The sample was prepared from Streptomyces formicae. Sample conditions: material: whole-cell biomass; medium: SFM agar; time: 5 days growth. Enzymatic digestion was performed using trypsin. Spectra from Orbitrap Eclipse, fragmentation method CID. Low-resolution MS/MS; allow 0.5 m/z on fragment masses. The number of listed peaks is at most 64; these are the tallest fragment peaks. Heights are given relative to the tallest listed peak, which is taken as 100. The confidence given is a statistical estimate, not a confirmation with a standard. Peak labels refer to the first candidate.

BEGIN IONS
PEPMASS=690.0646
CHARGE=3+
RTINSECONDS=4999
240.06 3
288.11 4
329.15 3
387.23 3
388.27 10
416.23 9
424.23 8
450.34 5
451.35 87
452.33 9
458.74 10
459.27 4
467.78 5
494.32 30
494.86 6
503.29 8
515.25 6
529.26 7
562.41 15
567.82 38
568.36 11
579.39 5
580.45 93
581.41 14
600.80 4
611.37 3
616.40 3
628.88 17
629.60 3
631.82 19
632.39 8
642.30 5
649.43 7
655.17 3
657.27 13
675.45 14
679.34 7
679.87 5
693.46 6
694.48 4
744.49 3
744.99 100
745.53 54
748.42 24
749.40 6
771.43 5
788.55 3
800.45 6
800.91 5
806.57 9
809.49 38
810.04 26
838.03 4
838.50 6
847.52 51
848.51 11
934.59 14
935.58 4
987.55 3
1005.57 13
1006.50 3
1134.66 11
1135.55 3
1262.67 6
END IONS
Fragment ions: 451.35: y1, 580.45: y2, 693.46: y3, 806.57: y4, 611.37: y8^2, 649.43: b4, 748.42: b5, 847.52: b6, 1005.57: b8, 1262.67: b10, 631.82: b10^2, 744.99: b12^2, 809.49: b13^2, 562.41: y2-H2O, 675.45: y3-H2O, 788.55: y4-H2O, 987.55: b8-H2O, 494.32: b8-H2O^2, 800.45: b13-H2O^2, 503.29: b2-H2O or b8^2, 567.82: y7^2 or b9^2, 934.59: y5 or b7, 1134.66: y7 or b9, 452.33: y1 M+1, 581.41: y2 M+1, 694.48: y3 M+1, 749.40: b5 M+1, 848.51: b6 M+1, 1006.50: b8 M+1
Best hit: [TMTpro]-SEGAVVSAEQLLEK[TMTpro], secure
Chemical formula: C78[13C]14H156N18[15N]4O30 | Explained intensity: 70% | Cleavages seen: 8 of 13 | Measured neutral mass: 2067.172 Da